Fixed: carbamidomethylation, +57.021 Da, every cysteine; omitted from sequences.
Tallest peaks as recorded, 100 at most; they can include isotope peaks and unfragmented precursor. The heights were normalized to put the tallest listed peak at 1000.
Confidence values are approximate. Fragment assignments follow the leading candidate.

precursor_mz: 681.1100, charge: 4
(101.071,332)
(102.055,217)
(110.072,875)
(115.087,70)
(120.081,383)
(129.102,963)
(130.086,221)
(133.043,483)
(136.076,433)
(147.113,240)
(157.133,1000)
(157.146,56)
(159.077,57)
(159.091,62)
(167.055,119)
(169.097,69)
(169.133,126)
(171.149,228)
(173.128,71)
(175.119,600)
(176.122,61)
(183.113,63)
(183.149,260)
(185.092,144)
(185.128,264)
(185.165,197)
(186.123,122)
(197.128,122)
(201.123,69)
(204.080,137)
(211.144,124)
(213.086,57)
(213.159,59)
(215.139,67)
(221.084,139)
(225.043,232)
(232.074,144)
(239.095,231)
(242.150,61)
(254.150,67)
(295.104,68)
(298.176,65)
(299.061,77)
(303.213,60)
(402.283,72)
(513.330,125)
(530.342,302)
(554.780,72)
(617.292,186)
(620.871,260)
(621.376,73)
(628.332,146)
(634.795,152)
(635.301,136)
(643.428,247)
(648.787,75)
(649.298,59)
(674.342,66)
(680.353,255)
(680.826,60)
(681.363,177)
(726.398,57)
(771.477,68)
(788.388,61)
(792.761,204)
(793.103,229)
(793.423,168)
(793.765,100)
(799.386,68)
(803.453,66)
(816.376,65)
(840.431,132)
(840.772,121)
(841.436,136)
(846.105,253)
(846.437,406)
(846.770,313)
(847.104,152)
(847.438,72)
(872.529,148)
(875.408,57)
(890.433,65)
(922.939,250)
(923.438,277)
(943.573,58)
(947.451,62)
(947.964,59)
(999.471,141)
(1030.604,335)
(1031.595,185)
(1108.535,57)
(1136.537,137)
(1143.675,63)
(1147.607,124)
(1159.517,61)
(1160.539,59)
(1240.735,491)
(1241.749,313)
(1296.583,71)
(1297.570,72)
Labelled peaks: immonium Q at 101.071, immonium E at 102.055, immonium H at 110.072, immonium C(cam) at 133.043, a2+ at 157.133, y1+ at 175.119, y1+ M+1 at 176.122, b2+ at 185.128, int. PLS at 298.176, y2+ at 303.213, y3+ at 402.283, y4+ at 530.342, y11++ at 620.871, y11++ M+1 at 621.376, y5+ at 643.428, y6+ at 771.477, y21+++ at 792.761, y21+++ M+1 at 793.103, y22+++ at 846.105, y22+++ M+1 at 846.437, y22+++ M+2 at 846.770, y22+++ M+3 at 847.104, y7+ at 872.529, y8+ at 943.573, y9+ at 1030.604, y10+ at 1143.675, y11+ at 1240.735, y11+ M+1 at 1241.749
Peptide call: ALCAEADRLQQSHPLSATQIQVKR isolated at M+1 (toss-up, 40%) or ALCAEADRLQQ(deam)SHPLSATQIQVKR (long shot, 25%) or ALCAEADRLQ(deam)QSHPLSATQIQVKR (long shot, 20%)
Observed mass: 2720.411 Da (M+1 peak)

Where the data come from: Sample organism: Homo sapiens. Sample conditions: material: peripheral blood mononuclear cells; treatment: inflammatory stimulation plus dexamethasone; extract: nuclear proteins; method: Q Exactive LC-MS/MS. Digestion enzyme: trypsin. The fragments were produced by HCD.